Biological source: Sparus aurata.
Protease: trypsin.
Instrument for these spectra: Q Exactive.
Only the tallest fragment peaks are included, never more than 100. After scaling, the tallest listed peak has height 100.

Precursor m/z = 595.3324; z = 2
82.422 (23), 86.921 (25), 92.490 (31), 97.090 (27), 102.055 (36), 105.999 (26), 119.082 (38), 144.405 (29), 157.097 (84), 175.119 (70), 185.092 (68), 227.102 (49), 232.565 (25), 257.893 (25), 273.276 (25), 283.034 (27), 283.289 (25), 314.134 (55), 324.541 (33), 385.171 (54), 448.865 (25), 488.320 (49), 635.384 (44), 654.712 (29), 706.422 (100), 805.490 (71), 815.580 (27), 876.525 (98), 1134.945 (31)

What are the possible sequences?
SPEAVAFTVLR
Posterior probability: 99%

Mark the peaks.
imm. E at 102.055, a2 at 157.097, y1 at 175.119, b2 at 185.092, int(PE) at 227.102, b3 at 314.134, b4 at 385.171, y4 at 488.320, y5 at 635.384, y6 at 706.422, y7 at 805.490, y8 at 876.525

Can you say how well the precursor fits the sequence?
The error is 0.0 ppm relative to the theoretical m/z of 595.3324.

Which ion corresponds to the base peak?
Peak m/z 706.422 -> y6: the last 6 residues (AFTVLR), charge 1+.

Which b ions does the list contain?
b2, b3 and b4.

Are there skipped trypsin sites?
Count: 0.